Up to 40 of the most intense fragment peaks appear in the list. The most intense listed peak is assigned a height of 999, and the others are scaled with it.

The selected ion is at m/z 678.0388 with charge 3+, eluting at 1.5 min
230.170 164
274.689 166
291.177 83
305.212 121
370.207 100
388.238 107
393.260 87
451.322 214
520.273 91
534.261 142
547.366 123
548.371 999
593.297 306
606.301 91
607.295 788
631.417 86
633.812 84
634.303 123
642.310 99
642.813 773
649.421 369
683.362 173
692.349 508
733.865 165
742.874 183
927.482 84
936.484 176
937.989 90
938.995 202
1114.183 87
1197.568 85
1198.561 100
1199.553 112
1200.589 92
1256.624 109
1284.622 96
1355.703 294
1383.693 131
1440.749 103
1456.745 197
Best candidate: (tmtpro)-HRGEGENEAVTPK(tmtpro) (confidence 0.90)
Mods: a TMTpro tag on the N-terminus and a TMTpro tag on K13; Formula: C74[13C]14H144N22[15N]4O28; Theoretical neutral mass: 2031.0994 Da; Bond coverage: 5 of 12; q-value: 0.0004; Species: Homo sapiens
Interpreted peaks: y2++ at 274.689; b2-NH3++ at 291.177; cleaved tag at 305.212; y1 at 451.322; b7-NH3++ at 534.261; y2 at 548.371; b8++ at 607.295; b9-H2O++ at 633.812; b9-NH3++ at 634.303; b9++ at 642.813; y3 at 649.421; b10++ at 692.349; b11-H2O++ at 733.865; b11++ at 742.874; a9 at 1256.624; b9 at 1284.622; a10 at 1355.703; b10 at 1383.693

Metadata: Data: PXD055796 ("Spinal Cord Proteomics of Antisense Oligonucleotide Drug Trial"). Sample from Homo sapiens. The sample: run type: fraction series; material: spinal cord tissue; extract: high-pH reversed-phase peptide fraction; fraction: 56. The protein sample was treated with trypsin for digestion. The measurements used Orbitrap Astral as the mass spectrometer and HCD for fragmentation.